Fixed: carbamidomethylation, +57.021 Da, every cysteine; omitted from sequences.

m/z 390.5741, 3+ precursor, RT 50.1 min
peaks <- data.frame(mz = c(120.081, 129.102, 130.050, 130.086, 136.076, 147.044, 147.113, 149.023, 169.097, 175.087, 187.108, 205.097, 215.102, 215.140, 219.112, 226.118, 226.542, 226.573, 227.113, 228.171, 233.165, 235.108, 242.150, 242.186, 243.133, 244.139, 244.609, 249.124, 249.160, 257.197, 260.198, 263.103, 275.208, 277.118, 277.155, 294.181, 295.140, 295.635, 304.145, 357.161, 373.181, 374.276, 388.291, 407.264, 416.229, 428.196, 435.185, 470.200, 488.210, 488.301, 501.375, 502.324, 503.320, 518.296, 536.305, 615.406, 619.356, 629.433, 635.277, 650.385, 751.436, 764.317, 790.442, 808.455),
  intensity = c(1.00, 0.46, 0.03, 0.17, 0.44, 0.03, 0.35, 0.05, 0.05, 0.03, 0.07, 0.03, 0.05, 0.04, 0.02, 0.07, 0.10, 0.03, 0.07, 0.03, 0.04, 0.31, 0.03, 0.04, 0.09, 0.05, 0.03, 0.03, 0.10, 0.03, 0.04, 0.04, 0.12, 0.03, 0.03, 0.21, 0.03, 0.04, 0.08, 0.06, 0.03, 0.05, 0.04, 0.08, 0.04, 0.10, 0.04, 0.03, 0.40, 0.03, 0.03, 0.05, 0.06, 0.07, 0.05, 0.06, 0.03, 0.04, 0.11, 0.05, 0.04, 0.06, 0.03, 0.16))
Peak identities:
129.10,y1-H2O
130.09,y1-NH3
147.11,y1
226.12,b2
257.20,y2-H2O
275.21,y2
357.16,b3
388.29,y3
428.20,b4
501.38,y4
629.43,y6
Top hit: PQMALGAIIKK (99%)
Modified residues: none
Chemical formula: C53H96N14O13S
Calculated mass: 1168.7002 Da
Error: +0.2 ppm
Explained intensity: 24%
Cleavages seen: 8 of 10
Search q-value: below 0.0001
Species: Fervidobacterium pennivorans
Peptide ends: one end was not made by the enzyme

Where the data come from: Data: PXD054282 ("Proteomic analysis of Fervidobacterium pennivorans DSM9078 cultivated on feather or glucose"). This sample is of Fervidobacterium pennivorans DSM 9078 origin. Conditions of this sample: strain: DSM 9078; genome: CP003260. The digesting enzyme was trypsin. The data come from Orbitrap Exploris 480.